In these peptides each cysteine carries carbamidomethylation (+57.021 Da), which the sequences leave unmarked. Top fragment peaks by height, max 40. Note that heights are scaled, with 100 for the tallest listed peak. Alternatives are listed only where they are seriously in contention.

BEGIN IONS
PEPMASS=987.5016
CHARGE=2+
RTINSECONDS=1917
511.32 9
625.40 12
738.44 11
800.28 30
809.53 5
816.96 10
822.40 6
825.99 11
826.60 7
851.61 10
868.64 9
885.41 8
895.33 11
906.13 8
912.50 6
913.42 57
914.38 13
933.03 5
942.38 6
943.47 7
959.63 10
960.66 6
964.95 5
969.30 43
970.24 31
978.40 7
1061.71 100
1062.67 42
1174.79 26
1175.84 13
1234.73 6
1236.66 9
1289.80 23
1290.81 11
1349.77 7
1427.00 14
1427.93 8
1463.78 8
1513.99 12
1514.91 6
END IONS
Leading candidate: YCHSHDIPIILNPAPAR (confidence 99%)
Modifications: only the fixed ones; Elemental formula: C88H136N26O24S; Precursor mass error: -2.8 ppm; Explained intensity: 73%; Backbone bonds with an ion: 11 of 16; From protein: Ribokinase (rbsK, P36945); Precursor neutral mass: 1972.989 Da
Ions assigned: 511.32 y5, 625.40 y6, 738.44 y7, 800.28 b6, 825.99 y15(2+), 851.61 y8, 885.41 a7, 895.33 b7-H2O, 906.13 y16(2+), 913.42 b7, 914.38 b7 isotope, 1061.71 y10, 1062.67 y10 isotope, 1174.79 y11, 1175.84 y11 isotope, 1236.66 b10, 1289.80 y12, 1290.81 y12 isotope, 1349.77 b11, 1427.00 y13, 1427.93 y13 isotope, 1463.78 b12, 1513.99 y14, 1514.91 y14 isotope

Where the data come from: Organism of origin: Bacillus subtilis subsp. subtilis str. 168. Experimental condition: strain: 168 trp+; material: cells (intracellular proteins); extract: Arg-C digest; method: LTQ Orbitrap Elite, CID. How were the ions fragmented? By CID. Expect fragment mass errors of up to 0.5 m/z.